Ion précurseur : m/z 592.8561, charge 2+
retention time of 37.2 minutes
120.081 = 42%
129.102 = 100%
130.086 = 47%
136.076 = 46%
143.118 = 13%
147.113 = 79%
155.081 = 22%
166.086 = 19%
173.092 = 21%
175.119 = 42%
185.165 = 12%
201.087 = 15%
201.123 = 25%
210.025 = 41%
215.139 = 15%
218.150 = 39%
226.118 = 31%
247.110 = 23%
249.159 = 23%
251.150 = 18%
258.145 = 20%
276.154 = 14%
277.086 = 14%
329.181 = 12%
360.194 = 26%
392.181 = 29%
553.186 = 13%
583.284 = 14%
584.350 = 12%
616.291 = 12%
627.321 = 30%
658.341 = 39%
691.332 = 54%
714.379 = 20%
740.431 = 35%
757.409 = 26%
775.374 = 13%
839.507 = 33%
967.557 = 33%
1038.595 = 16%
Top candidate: VLRLEEVQAK (90%)
Chemical formula: C52H93N15O16
Calculated mass: 1183.6925 Da
Precursor mass error: +4.4 ppm
Cleavages seen: 4 of 9
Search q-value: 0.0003
Observed mass: 1183.698 Da
Residues whose order the peaks leave open: V1-E6
Fragment assignments: 129.102 is y1-H2O+, 130.086 is y1-NH3+, 147.113 is y1+, 185.165 is a2+, 201.123 is y2-NH3+, 218.150 is y2+, 329.181 is y3-NH3+, 740.431 is b6+, 839.507 is b7+, 967.557 is b8+, 1038.595 is b9+

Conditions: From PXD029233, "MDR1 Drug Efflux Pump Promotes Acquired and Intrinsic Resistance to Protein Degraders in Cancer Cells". Sample from Homo sapiens. Sample conditions: strain: SUM159; material: cancer cells; resistance: MZ1-resistant; extract: total proteome. Proteins were cut into peptides with trypsin. Fragmentation was carried out by HCD.